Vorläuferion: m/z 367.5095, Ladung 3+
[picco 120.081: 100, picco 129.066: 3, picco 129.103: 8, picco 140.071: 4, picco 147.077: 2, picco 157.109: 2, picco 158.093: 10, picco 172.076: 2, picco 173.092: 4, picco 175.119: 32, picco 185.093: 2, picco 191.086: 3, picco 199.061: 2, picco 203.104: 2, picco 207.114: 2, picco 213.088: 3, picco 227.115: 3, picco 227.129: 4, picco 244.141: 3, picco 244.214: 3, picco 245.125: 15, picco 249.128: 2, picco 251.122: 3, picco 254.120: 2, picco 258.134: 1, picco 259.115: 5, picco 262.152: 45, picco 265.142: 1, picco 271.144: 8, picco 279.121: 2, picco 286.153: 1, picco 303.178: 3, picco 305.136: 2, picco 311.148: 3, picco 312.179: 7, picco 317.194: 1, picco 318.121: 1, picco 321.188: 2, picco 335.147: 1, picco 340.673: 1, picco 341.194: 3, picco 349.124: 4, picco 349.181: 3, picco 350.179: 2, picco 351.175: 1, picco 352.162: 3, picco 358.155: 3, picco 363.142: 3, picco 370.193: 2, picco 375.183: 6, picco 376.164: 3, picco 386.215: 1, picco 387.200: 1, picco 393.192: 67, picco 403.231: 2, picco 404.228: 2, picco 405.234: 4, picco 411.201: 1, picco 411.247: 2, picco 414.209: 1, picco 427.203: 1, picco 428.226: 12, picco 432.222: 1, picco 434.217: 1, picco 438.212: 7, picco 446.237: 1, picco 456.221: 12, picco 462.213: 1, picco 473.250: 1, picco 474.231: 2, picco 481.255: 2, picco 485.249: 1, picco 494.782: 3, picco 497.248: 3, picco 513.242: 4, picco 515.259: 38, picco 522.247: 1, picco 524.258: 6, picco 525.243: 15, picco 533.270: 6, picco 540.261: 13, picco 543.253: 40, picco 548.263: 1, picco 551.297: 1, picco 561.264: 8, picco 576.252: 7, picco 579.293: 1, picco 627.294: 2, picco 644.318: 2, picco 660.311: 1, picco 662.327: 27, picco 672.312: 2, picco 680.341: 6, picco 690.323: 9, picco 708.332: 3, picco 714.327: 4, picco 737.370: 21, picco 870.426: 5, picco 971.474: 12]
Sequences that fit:
1. ETRSSFMSR - confident
Molecular formula: C44H73N15O16S
Mass error: -1.2 ppm
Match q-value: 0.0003
Protein match: Serine/threonine-protein kinase N2 (PKN2, Q16513)
Location: 363-371
Measured neutral mass: 1099.507 Da
Order not fixed by the main ion series: none
What each peak is: {"120.081": "imm(F)", "157.109": "y1-H2O", "158.093": "y1-NH3", "175.119": "y1", "203.104": "a2", "213.088": "b2-H2O", "244.141": "y2-H2O", "245.125": "y2-NH3", "262.152": "y2", "375.183": "y3-H2O", "376.164": "y3-NH3", "387.200": "b3", "393.192": "y3", "427.203": "y7-NH3^2+", "432.222": "int. TRSS", "446.237": "a4", "456.221": "b4-H2O", "474.231": "b4", "522.247": "y4-H2O", "533.270": "a5", "540.261": "y4", "543.253": "b5-H2O", "561.264": "b5", "627.294": "y5", "680.341": "a6", "690.323": "b6-H2O", "708.332": "b6", "714.327": "y6", "870.426": "y7", "971.474": "y8"}

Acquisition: Sample source (organism): Homo sapiens. Recorded for this sample: material: lung tumor tissue; clinical group: non-small cell lung carcinoma; extract: MHC class I immunoprecipitation (W6/32), eluted peptides. The peptides were not produced by a protease digestion step. The instrument was orbitrap.